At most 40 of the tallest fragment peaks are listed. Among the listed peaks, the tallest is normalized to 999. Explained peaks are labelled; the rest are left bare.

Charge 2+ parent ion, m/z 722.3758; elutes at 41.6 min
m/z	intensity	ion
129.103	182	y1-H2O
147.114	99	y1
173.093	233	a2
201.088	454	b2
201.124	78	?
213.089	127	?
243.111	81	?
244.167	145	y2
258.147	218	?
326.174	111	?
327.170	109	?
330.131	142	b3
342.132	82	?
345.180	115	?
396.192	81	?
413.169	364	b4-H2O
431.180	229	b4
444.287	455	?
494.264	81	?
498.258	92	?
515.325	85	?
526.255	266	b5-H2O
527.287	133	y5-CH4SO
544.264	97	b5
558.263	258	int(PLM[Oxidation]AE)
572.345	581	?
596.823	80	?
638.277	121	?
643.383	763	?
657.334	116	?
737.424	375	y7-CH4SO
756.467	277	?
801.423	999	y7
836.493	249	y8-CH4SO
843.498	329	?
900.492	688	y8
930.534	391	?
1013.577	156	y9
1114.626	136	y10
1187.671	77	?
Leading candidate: AEETIVPLM[Oxidation]AEPK, 0.99
Modifications: oxidation on M9; Explained intensity: 54%; Observed mass: 1442.737 Da

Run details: The sample was prepared from Homo sapiens. Digestion protease: trypsin. Fragmentation was carried out by HCD.